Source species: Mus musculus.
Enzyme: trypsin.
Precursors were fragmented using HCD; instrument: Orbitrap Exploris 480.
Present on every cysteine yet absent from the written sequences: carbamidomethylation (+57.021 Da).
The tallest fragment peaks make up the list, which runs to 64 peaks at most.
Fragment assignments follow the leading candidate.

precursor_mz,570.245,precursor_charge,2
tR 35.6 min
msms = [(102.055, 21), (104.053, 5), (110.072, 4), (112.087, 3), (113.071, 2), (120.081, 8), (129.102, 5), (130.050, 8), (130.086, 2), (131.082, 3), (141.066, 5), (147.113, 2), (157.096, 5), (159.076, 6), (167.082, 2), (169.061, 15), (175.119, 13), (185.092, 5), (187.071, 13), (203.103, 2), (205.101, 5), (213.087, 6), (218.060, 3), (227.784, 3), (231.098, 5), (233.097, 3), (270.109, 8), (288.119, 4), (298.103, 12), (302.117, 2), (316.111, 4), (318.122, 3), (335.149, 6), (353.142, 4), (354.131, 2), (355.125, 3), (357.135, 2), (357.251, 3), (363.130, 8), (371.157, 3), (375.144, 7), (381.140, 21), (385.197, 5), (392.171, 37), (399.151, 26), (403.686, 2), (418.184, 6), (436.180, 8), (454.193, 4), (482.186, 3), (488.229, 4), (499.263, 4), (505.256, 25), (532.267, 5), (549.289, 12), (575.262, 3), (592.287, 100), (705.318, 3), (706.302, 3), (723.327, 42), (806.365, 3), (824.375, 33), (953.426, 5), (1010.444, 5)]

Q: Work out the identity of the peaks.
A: 175.119 y1 | 335.149 y2 | 392.171 y3 | 505.256 y4 | 592.287 y5 | 723.327 y6 | 824.375 y7 | 953.426 y8 | 1010.444 y9 | 187.071 b2 | 316.111 b3 | 318.122 y2-NH3 | 375.144 y3-NH3 | 488.229 y4-NH3 | 575.262 y5-NH3 | 705.318 y6-H2O | 706.302 y6-NH3 | 806.365 y7-H2O | 403.686 y7-H2O²⁺ | 169.061 b2-H2O | 298.103 b3-H2O | 399.151 b4-H2O | 102.055 a1 | 159.076 a2 | 288.119 a3 | 203.103 internal ET-CO | 205.101 internal TM-CO | 213.087 internal ET-H2O | 218.060 internal GC | 231.098 internal ET | 233.097 internal TM | 104.053 immonium M | 112.087 immonium R-NH3

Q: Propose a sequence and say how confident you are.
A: EGETMSLGCR
Probability correct: 99%